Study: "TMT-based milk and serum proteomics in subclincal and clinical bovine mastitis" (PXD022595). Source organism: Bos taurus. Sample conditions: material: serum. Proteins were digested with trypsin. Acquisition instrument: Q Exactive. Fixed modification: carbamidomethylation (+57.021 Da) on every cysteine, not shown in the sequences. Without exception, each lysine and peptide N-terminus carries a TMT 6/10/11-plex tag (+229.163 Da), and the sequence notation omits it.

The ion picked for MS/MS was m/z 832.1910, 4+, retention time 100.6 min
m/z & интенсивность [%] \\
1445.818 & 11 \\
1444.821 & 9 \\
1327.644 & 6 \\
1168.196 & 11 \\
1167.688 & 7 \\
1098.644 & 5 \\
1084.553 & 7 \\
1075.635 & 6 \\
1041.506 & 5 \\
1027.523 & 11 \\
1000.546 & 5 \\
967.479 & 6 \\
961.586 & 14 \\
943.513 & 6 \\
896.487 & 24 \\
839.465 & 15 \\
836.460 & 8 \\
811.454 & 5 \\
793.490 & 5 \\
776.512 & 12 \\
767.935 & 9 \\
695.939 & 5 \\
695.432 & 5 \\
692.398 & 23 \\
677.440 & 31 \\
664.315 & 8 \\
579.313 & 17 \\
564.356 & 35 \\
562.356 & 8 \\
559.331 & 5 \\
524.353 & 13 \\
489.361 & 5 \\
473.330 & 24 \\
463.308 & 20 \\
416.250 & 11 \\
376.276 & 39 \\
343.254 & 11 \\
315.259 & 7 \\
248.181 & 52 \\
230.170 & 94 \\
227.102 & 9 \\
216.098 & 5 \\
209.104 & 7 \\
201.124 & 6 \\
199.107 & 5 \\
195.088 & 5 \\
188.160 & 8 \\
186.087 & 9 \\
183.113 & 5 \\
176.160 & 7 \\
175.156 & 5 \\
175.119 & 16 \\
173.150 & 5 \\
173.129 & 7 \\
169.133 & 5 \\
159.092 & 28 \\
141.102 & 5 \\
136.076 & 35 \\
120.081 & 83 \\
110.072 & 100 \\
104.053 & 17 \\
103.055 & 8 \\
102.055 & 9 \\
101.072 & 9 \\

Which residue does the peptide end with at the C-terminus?
The residue is lysine (K).

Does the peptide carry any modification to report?
No.

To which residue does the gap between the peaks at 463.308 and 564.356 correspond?
The match is threonine (T): gap 101.048, residue mass 101.048.

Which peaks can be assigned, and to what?
m/z 376.276: y1
m/z 463.308: y2
m/z 564.356: y3
m/z 677.440: y4
m/z 776.512: y5
m/z 961.586: y7
m/z 1098.644: y8
m/z 767.935: y12 2+
m/z 836.460: y13 2+
m/z 943.513: y15 2+
m/z 416.250: b1
m/z 579.313: b2
m/z 692.398: b3
m/z 839.465: b4
m/z 896.487: b5
m/z 1027.523: b6
m/z 1084.553: b7
m/z 1327.644: b9
m/z 967.479: b15 2+
m/z 1445.818: y11-H2O
m/z 186.087: int(GQ)
m/z 195.088: int(HG)
m/z 209.104: int(HA)
m/z 101.072: immonium Q
m/z 102.055: immonium E
m/z 104.053: immonium M
m/z 110.072: immonium H
m/z 120.081: immonium F
m/z 136.076: immonium Y
m/z 159.092: immonium W
m/z 230.170: tag ion

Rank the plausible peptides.
WYLFGMGNEIDVHAAFFHGQVLTSK (highly likely, 90%)

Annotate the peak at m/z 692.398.
The signal at m/z 692.398 corresponds to b3, namely the first 3 residues (WYL), charge 1+.

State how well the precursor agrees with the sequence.
Taking 832.1863 as the calculated m/z, the error equals +5.7 ppm.

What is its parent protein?
ferroxidase (CP, A0A3Q1NJB1), residues 283 to 307.